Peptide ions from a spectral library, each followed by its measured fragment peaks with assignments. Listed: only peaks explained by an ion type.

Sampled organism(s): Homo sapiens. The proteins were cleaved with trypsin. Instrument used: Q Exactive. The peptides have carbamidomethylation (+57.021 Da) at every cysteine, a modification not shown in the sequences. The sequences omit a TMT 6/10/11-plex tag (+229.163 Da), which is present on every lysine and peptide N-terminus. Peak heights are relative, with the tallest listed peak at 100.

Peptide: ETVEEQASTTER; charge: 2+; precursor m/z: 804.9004
112.087: 14 (imm R-NH3)
157.108: 7 (y1-H2O)
158.092: 19 (y1-NH3)
175.119: 100 (y1)
185.092: 10 (int(TT-H2O))
203.102: 10 (int(TT))
213.086: 8 (int(TE-H2O))
229.118: 7 (int(VE))
230.170: 93 (tag ion)
231.097: 13 (int(TE))
240.097: 9 (int(EQ-H2O))
241.081: 12 (int(EE-H2O))
258.108: 9 (int(EQ))
259.092: 12 (int(EE))
287.135: 7 (y2-NH3)
304.161: 11 (y2)
330.166: 8 (int(TVE))
331.217: 44 (a1)
359.212: 70 (b1)
388.182: 11 (y3-NH3)
432.263: 18 (a2)
442.249: 9 (b2-H2O)
460.259: 56 (b2)
506.257: 13 (y4)
531.334: 19 (a3)
541.317: 7 (b3-H2O)
559.327: 66 (b3)
593.288: 10 (y5)
660.376: 11 (a4)
664.325: 14 (y6)
688.370: 93 (b4)
775.357: 8 (y7-NH3)
789.419: 12 (a5)
792.383: 33 (y7)
795.891: 22 (p-H2O^2)
817.412: 55 (b5)
917.477: 17 (a6)
921.422: 20 (y8)
945.469: 46 (b6)
1016.504: 19 (b7)
1050.466: 27 (y9)
1085.529: 8 (b8-H2O)
1103.539: 11 (b8)
1149.537: 18 (y10)
1250.578: 40 (y11)
Estimated probability: 0.99